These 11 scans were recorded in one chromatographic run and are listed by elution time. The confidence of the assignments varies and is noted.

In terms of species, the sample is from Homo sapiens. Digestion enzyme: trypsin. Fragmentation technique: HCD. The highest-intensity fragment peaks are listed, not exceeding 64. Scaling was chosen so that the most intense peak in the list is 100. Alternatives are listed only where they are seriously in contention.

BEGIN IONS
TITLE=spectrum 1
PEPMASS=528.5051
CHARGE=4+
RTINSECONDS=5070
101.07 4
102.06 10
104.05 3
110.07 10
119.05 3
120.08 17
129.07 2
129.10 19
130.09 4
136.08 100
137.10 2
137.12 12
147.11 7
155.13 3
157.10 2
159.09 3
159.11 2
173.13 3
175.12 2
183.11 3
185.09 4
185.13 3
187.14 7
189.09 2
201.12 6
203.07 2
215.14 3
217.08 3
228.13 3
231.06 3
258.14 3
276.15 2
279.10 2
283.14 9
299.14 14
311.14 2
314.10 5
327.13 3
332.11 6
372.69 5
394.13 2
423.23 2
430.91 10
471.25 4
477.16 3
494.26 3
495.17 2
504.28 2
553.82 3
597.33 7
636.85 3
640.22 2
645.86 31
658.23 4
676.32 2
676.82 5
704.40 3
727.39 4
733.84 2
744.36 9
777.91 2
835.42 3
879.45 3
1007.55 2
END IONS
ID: YYDDTYPSVKEQKAFEK
Probability correct: 0.99
Fragment ions: 101.07 [imm(Q)], 102.06 [imm(E)], 120.08 [imm(F)], 129.10 [y1-H2O], 130.09 [y1-NH3], 136.08 [imm(Y)], 147.11 [y1], 157.10 [internal PS-CO], 185.09 [internal PS], 189.09 [internal DT-CO], 203.07 [internal DD-CO], 217.08 [internal DT], 231.06 [internal DD], 258.14 [y2-H2O], 276.15 [y2], 279.10 [internal YD], 299.14 [a2], 314.10 [internal DDT-H2O], 327.13 [b2], 332.11 [internal DDT], 394.13 [internal YDD], 423.23 [y3], 430.91 [y11³⁺], 494.26 [y4], 495.17 [internal YDDT], 504.28 [y8²⁺], 553.82 [y9²⁺], 597.33 [y10²⁺], 636.85 [y11-H2O²⁺], 640.22 [b5-H2O], 645.86 [y11²⁺], 658.23 [b5], 727.39 [y12²⁺], 777.91 [y13²⁺], 835.42 [y14²⁺], 879.45 [y7], 1007.55 [y8]

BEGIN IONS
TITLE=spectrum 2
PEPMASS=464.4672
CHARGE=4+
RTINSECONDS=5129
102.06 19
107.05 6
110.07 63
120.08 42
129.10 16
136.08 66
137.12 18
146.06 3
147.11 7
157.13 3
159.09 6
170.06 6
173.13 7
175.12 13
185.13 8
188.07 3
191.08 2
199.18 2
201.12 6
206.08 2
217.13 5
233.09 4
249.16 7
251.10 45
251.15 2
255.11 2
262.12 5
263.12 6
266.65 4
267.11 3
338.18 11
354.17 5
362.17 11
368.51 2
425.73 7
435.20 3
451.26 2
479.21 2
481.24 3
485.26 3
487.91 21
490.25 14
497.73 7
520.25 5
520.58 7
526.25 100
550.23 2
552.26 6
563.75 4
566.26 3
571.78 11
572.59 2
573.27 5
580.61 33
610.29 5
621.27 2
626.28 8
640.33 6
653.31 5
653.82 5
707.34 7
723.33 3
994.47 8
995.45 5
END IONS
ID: DYDRYYERNELYR
Probability correct: 0.99
Fragment ions: 102.06 [imm(E)], 136.08 [imm(Y)], 175.12 [y1], 251.10 [a2], 338.18 [y2], 425.73 [y6²⁺], 435.20 [internal YDR], 451.26 [y3], 481.24 [y7-H2O²⁺], 487.91 [y10³⁺], 490.25 [y7²⁺], 526.25 [y11³⁺], 550.23 [b4], 571.78 [y8²⁺], 580.61 [y12³⁺], 653.31 [y9²⁺], 653.82 [y9²⁺ iso1]

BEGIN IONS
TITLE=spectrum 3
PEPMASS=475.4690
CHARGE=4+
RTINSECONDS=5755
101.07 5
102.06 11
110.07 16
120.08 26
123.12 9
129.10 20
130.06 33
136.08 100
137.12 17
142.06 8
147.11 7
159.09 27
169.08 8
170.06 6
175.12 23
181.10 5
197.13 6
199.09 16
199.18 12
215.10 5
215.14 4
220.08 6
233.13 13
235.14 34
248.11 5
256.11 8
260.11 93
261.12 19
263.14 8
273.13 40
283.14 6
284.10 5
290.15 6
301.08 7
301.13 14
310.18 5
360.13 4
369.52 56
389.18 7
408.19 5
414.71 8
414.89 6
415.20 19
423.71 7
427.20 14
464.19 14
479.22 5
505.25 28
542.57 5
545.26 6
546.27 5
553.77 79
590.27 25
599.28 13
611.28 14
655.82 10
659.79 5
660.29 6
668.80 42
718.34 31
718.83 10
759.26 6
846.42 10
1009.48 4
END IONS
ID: NWYVDDPYQKYHDR
Probability correct: 0.99
Fragment ions: 101.07 [imm(Q)], 110.07 [imm(H)], 136.08 [imm(Y)], 159.09 [imm(W)], 175.12 [y1], 215.10 [internal VD], 235.14 [internal YV-CO], 263.14 [internal YV], 273.13 [a2], 284.10 [b2-NH3], 290.15 [y2], 301.13 [b2], 369.52 [y8³⁺], 389.18 [internal PYQ], 414.71 [y6-H2O²⁺], 415.20 [y6-NH3²⁺], 423.71 [y6²⁺], 427.20 [y3], 464.19 [b3], 479.22 [y11³⁺], 505.25 [y7²⁺], 545.26 [b4-H2O], 553.77 [y8²⁺], 590.27 [y4], 611.28 [y9²⁺], 659.79 [y10-H2O²⁺], 660.29 [y10-H2O²⁺ iso1], 668.80 [y10²⁺], 846.42 [y6], 1009.48 [y7]

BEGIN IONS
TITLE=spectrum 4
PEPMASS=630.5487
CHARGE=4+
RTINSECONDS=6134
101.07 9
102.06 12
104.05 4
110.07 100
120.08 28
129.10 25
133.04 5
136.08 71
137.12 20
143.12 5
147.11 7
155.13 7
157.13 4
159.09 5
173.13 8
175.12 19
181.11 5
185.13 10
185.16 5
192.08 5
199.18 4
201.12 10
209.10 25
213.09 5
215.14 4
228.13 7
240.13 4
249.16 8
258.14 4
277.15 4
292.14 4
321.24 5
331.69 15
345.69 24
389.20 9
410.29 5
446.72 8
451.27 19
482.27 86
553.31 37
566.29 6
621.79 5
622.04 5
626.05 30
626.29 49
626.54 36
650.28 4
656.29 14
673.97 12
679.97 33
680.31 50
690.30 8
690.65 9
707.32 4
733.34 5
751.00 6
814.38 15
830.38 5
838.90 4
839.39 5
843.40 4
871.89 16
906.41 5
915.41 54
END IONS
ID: RLPDAHSDYARYSGSYNDYLR
Probability correct: 0.90
Fragment ions: 110.07 [imm(H)], 136.08 [imm(Y)], 175.12 [y1], 181.11 [internal AH-CO], 209.10 [internal AH], 213.09 [internal PD], 277.15 [b5²⁺], 345.69 [b6²⁺], 389.20 [b7²⁺], 446.72 [b8²⁺], 451.27 [y3], 482.27 [b4], 553.31 [b5], 566.29 [y4], 626.05 [precursor-H2O⁴⁺], 626.29 [precursor-NH3⁴⁺], 626.54 [precursor-NH3⁴⁺ iso1], 656.29 [y16³⁺], 679.97 [y17³⁺], 680.31 [y17³⁺ iso1], 814.38 [y13²⁺], 830.38 [b15-NH3²⁺], 838.90 [b15²⁺], 839.39 [b15²⁺ iso1], 843.40 [y6], 871.89 [y14²⁺], 906.41 [y15-H2O²⁺], 915.41 [y15²⁺]

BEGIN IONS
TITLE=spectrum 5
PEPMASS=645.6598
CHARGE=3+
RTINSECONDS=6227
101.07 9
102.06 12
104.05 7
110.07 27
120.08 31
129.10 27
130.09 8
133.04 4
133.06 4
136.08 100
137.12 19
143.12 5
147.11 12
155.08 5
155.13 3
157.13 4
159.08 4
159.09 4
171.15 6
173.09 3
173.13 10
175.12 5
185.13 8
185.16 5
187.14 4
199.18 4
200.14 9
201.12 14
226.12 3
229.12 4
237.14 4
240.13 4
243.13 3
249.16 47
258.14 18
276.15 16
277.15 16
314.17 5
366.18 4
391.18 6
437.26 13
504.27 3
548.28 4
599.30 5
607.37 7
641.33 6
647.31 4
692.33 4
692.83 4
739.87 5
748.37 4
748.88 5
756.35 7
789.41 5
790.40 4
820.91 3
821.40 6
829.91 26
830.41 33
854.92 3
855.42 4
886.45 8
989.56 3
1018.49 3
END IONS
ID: YLYLRN[Deamidated]NQIDHIDEK
Probability correct: 0.50
Runners-up: YLYLRNN[Deamidated]QIDHIDEK (0.25); YLYLRNNQ[Deamidated]IDHIDEK (0.25)
Fragment ions (best match): 101.07 [imm(Q)], 102.06 [imm(E)], 110.07 [imm(H)], 129.10 [y1-H2O], 130.09 [y1-NH3], 136.08 [imm(Y)], 147.11 [y1], 201.12 [internal ID-CO], 229.12 [internal ID], 249.16 [a2], 258.14 [y2-H2O], 276.15 [y2], 277.15 [b2], 366.18 [internal IDH], 391.18 [y3], 504.27 [y4], 548.28 [internal YLRN[Deamidated]], 641.33 [y5], 739.87 [y12-NH3²⁺], 748.37 [y12²⁺], 748.88 [y12²⁺ iso1], 756.35 [y6], 820.91 [y13-H2O²⁺], 821.40 [b13-H2O²⁺], 829.91 [y13²⁺], 830.41 [b13²⁺], 886.45 [y14²⁺]

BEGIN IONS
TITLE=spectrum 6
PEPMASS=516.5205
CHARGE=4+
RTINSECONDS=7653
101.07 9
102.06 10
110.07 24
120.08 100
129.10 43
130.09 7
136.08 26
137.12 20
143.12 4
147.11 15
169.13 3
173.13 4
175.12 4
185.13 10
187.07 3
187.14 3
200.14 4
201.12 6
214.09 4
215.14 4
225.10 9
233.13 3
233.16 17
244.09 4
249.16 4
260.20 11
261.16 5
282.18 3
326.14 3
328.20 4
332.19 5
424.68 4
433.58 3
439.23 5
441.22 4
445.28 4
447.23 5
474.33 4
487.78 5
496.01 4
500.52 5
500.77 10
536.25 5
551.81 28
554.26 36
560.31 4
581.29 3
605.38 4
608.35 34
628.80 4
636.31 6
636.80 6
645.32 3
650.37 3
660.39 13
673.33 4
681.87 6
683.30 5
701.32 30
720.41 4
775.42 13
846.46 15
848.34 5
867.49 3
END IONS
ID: HSTLDFM[Oxidation]LGAKADGETILK
Probability correct: 0.99
Fragment ions: 102.06 [imm(E)], 110.07 [imm(H)], 120.08 [imm(F)], 129.10 [y1-H2O], 130.09 [y1-NH3], 147.11 [y1], 187.07 [internal AD], 187.14 [y3²⁺], 200.14 [internal AK], 215.14 [internal TL], 225.10 [b2], 244.09 [internal ADG], 260.20 [y2], 326.14 [b3], 328.20 [internal GAKA], 424.68 [b7²⁺], 439.23 [b4], 474.33 [y4], 487.78 [y9²⁺], 500.52 [precursor-CH4SO⁴⁺], 500.77 [precursor-CH4SO⁴⁺ iso1], 536.25 [b5-H2O], 551.81 [y11²⁺], 554.26 [b5], 608.35 [y12²⁺], 636.31 [b12-NH3²⁺], 660.39 [y6], 673.33 [a6], 681.87 [y13²⁺], 701.32 [b6], 775.42 [y7], 846.46 [y8]

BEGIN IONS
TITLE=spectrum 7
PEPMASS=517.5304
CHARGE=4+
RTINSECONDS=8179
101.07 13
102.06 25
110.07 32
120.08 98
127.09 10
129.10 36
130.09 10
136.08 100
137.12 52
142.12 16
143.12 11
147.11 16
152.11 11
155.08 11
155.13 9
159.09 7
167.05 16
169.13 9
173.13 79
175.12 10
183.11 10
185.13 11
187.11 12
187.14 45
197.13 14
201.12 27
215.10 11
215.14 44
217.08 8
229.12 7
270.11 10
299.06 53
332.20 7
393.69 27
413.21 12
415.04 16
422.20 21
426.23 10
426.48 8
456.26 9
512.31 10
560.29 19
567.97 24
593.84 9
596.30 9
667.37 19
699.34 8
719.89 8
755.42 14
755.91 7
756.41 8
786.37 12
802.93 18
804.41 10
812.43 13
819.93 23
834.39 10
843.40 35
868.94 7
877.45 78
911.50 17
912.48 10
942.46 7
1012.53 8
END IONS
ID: LTVDEAVRAGLVGPEFHEK
Probability correct: 0.99
Fragment ions: 102.06 [imm(E)], 110.07 [imm(H)], 120.08 [imm(F)], 127.09 [internal GP-CO], 129.10 [y1-H2O], 130.09 [y1-NH3], 147.11 [y1], 155.08 [internal GP], 173.13 [internal TV-CO], 183.11 [internal TV-H2O], 187.11 [internal VD-CO], 187.14 [a2], 197.13 [b2-H2O], 201.12 [internal TV], 215.10 [internal VD], 215.14 [b2], 393.69 [y6²⁺], 413.21 [y3], 422.20 [y7²⁺], 719.89 [y13²⁺], 755.42 [y14²⁺], 786.37 [y6], 819.93 [y15²⁺], 843.40 [y7], 868.94 [y16-NH3²⁺], 877.45 [y16²⁺], 942.46 [y8], 1012.53 [b10]

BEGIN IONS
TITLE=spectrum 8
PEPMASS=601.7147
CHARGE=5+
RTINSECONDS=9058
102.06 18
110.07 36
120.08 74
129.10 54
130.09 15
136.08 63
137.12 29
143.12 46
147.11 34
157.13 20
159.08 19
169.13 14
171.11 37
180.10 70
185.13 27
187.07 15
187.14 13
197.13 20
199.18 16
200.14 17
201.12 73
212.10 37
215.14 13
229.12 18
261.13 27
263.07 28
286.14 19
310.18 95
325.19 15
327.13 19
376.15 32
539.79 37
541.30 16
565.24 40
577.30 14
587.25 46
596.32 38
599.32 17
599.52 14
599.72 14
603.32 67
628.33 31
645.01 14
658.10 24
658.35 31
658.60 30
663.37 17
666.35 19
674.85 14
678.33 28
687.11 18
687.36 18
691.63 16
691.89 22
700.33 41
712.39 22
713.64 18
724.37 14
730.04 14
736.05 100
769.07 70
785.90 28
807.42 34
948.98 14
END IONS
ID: IM[Oxidation]DPNIVGSEHYDVARGVQKILQDYK
Probability correct: 0.90
Fragment ions: 102.06 [imm(E)], 110.07 [imm(H)], 129.10 [y1-H2O], 130.09 [y1-NH3], 136.08 [imm(Y)], 147.11 [y1], 197.13 [b2-CH4SO], 261.13 [b2], 286.14 [internal DVA], 310.18 [y2], 325.19 [internal PNI], 327.13 [internal DPN], 376.15 [b3], 587.25 [b5], 645.01 [y16³⁺], 666.35 [y5], 700.33 [b6], 736.05 [y19³⁺], 769.07 [y20³⁺]

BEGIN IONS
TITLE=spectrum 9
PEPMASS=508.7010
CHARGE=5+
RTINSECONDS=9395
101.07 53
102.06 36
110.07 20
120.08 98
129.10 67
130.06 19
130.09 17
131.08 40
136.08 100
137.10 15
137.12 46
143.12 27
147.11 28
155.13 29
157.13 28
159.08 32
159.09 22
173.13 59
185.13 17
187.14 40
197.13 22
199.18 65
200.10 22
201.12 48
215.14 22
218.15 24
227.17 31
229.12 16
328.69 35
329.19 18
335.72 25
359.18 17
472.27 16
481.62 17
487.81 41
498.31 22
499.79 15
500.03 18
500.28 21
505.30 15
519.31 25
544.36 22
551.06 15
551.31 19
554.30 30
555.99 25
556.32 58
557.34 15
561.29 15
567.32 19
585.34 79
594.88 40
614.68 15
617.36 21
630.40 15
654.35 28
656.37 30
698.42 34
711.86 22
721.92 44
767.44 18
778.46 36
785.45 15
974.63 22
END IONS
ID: IRIDSLSAQLSQLQKQLAAKEAK
Probability correct: 0.90
Fragment ions: 101.07 [imm(Q)], 102.06 [imm(E)], 129.10 [y1-H2O], 130.09 [y1-NH3], 147.11 [y1], 201.12 [y2-NH3], 218.15 [y2], 329.19 [y3-H2O], 481.62 [y13³⁺], 498.31 [b4], 505.30 [precursor-NH3⁵⁺], 519.31 [y14³⁺], 557.34 [a5], 567.32 [b5-H2O], 585.34 [b5], 614.68 [y17³⁺], 617.36 [y6], 698.42 [b6], 721.92 [y13²⁺], 767.44 [b7-H2O], 778.46 [y14²⁺], 785.45 [b7]

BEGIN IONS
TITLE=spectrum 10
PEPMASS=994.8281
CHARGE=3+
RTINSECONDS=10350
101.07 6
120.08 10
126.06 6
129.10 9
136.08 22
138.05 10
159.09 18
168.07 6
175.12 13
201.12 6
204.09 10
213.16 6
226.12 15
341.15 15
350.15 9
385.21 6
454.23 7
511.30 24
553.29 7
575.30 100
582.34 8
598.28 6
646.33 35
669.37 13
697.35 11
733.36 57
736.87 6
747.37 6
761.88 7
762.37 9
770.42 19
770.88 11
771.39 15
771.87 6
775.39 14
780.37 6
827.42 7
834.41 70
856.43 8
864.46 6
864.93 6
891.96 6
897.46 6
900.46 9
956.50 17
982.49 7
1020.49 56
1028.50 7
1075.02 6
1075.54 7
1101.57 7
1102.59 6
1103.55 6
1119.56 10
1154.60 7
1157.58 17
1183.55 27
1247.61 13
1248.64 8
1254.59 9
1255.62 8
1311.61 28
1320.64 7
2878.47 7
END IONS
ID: GSPQDLVTKDITDTSIGAYWTSAPGM[Oxidation]VR
Probability correct: 0.90
Fragment ions: 101.07 [imm(Q)], 136.08 [imm(Y)], 159.09 [imm(W)], 175.12 [y1], 201.12 [internal VT], 213.16 [internal LV], 226.12 [internal PQ], 341.15 [internal PQD], 350.15 [internal YW], 454.23 [internal PQDL], 511.30 [y5-CH4SO], 553.29 [internal PQDLV], 575.30 [y5], 598.28 [b6], 646.33 [y6], 669.37 [y7-CH4SO], 697.35 [b7], 733.36 [y7], 747.37 [y14-H2O²⁺], 770.42 [y8-CH4SO], 770.88 [b15-H2O²⁺], 827.42 [b16-H2O²⁺], 834.41 [y8], 856.43 [b17-NH3²⁺], 864.93 [b17²⁺], 900.46 [b18²⁺], 956.50 [y9-CH4SO], 1020.49 [y9], 1075.02 [b20²⁺], 1119.56 [y10-CH4SO], 1154.60 [b11], 1183.55 [y10], 1247.61 [y12-CH4SO], 1254.59 [y11], 1311.61 [y12]

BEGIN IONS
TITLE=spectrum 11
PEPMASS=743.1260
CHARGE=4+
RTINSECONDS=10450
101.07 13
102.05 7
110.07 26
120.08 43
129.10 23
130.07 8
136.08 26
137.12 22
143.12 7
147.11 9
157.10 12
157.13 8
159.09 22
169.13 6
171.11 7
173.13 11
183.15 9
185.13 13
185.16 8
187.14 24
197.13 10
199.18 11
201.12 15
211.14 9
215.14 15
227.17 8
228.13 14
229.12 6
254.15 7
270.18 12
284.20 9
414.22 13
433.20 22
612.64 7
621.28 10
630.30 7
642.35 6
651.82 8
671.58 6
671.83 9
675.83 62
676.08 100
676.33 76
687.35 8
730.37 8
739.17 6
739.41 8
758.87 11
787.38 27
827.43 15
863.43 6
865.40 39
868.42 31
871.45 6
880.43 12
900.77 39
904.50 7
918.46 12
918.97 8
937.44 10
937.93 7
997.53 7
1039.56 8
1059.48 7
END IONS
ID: VGLPPLEKFNN[Deamidated]WGGSLSLGHPFGATGC[Carbamidomethyl]R
Probability correct: 0.50
Runners-up: VGLPPLEKFN[Deamidated]NWGGSLSLGHPFGATGC[Carbamidomethyl]R (0.30); VGLPPLEKFNNWGGSLSLGHPFGATGC[Carbamidomethyl]R picked at isotope +1 (0.05)
Fragment ions (best match): 102.05 [imm(E)], 110.07 [imm(H)], 120.08 [imm(F)], 129.10 [a2], 157.10 [b2], 159.09 [imm(W)], 270.18 [b3], 433.20 [y8²⁺], 621.28 [y6], 630.30 [y12²⁺], 675.83 [y25⁴⁺], 676.08 [y25⁴⁺ iso1], 676.33 [y25⁴⁺ iso2], 758.87 [y15²⁺], 787.38 [y16²⁺], 865.40 [y8], 868.42 [y24³⁺], 880.43 [y17²⁺], 900.77 [y25³⁺], 937.93 [y18²⁺], 1059.48 [y10]